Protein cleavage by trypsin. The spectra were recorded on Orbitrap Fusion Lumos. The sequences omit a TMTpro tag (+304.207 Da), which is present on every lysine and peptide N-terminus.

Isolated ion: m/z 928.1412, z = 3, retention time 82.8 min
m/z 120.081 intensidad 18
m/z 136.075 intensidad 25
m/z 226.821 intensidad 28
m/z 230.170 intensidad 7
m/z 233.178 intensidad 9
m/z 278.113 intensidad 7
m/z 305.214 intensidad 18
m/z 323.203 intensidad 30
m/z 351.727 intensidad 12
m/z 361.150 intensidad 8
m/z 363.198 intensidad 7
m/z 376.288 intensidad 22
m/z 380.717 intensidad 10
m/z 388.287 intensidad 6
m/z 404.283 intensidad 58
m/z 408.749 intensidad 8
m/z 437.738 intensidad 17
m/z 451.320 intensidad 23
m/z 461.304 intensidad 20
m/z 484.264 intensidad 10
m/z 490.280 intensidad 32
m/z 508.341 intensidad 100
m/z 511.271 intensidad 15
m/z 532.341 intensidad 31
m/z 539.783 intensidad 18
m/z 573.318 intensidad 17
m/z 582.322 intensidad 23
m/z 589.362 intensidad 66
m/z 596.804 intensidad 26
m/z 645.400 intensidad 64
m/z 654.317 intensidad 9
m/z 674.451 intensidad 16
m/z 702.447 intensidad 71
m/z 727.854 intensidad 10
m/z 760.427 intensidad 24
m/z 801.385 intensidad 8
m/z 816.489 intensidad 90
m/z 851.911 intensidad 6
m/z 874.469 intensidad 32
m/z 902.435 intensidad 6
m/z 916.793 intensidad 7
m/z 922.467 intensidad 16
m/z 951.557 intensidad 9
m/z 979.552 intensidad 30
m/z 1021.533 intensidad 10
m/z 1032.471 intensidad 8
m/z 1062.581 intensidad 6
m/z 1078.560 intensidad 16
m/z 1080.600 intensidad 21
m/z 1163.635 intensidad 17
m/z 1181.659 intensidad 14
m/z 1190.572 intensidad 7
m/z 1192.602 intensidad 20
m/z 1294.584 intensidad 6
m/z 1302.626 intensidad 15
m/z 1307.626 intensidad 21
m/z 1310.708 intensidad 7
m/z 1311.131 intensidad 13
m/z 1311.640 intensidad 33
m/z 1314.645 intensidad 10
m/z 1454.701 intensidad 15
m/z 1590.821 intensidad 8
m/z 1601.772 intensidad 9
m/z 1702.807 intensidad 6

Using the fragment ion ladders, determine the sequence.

Taking the precursor at m/z 928.1412 with its charge of 3+, we get a neutral mass of 2781.402 Da.

The y ions, taken from the C-terminus, build up from water plus a proton (19.018):
y1 451.320: +432.302 = K(+304.21)
y2 508.341: +57.021 = G
y3 645.400: +137.059 = H
y4 760.427: +115.027 = D
y5 874.469: +114.042 = N
y6 1021.533: +147.064 = F
y7 1078.560: +57.027 = G
y8 1192.602: +114.042 = N
y9 1307.626: +115.024 = D
y10 1454.701: +147.075 = F
y11 1601.772: +147.071 = F
y12 1702.807: +101.035 = T
What remains between the final y ion and the whole peptide (MH+)? 1079.60 = an unread stretch

Series: b; read from: N-terminus; start: a proton (1.007):
b1 404.283: +403.276 = V with the terminal +304.21
b2 461.304: +57.021 = G
b3 532.341: +71.037 = A
b4 589.362: +57.021 = G
b5 702.447: +113.085 = L/I
b6 816.489: +114.042 = N
b7 979.552: +163.063 = Y
b8 1080.600: +101.048 = T
b? 1590.821: +510.221 = an unread stretch

The peptide in the match is VGAGINYTTFFDNGFNDHGK, at 2781.401 Da by calculation. These steps cannot tell L from I.

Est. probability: 0.99
Ions assigned:
120.081	imm(F)
136.075	imm(Y)
278.113	internal-NY
305.214	whole tag
323.203	y(3)++
376.288	a(1)+
380.717	y(4)++
404.283	b(1)+
437.738	y(5)++
451.320	y(1)+
461.304	b(2)+
508.341	y(2)+
511.271	y(6)++
532.341	b(3)+
539.783	y(7)++
589.362	b(4)+
596.804	y(8)++
645.400	y(3)+
654.317	y(9)++
674.451	a(5)+
702.447	b(5)+
727.854	y(10)++
760.427	y(4)+
801.385	y(11)++
816.489	b(6)+
851.911	y(12)++
874.469	y(5)+
902.435	y(13)++
922.467	prec-NH3+++
951.557	a(7)+
979.552	b(7)+
1021.533	y(6)+
1032.471	y(15)-NH3++
1062.581	b(8)-H2O+
1078.560	y(7)+
1080.600	b(8)+
1163.635	b(9)-H2O+
1192.602	y(8)+
1307.626	y(9)+
1310.708	b(10)-H2O+
1454.701	y(10)+
1590.821	b(12)+
1601.772	y(11)+
1702.807	y(12)+